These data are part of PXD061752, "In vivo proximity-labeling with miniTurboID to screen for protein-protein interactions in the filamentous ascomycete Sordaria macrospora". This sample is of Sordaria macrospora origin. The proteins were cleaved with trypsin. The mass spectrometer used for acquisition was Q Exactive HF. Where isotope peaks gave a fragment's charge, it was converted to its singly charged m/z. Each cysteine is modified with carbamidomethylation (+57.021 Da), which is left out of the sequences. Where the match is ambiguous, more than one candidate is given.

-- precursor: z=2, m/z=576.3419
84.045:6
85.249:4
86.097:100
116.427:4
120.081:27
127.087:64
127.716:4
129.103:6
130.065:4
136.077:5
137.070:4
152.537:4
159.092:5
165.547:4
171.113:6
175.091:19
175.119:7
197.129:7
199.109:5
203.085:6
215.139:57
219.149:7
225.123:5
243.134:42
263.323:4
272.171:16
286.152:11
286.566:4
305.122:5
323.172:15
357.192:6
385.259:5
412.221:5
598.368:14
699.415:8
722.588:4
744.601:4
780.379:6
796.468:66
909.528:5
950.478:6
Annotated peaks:
175.119: y1+ +R
272.171: y2+ +P
385.259: y3+ +I
598.368: y5+ +NV
699.415: y6+ +T
796.468: y7+ +P
243.134: b2+ +EL
225.123: b2-H2O+
215.139: a2+
171.113: internal PT-CO
199.109: internal PT
412.221: internal PTNV
84.045: immonium E-H2O
86.097: immonium L/I
Top candidate: ELLPTNVIPR
Confidence: 99%
Modified residues: none
Calculated mass: 1150.6710 Da
Error: -1.5 ppm
Bond coverage: 7 of 9
From protein: Aminopeptidase (SMACR_00380, A0A8S8ZP02)
Measured neutral mass: 1150.669 Da
Residues the ladder does not order: E1-L2, N6-V7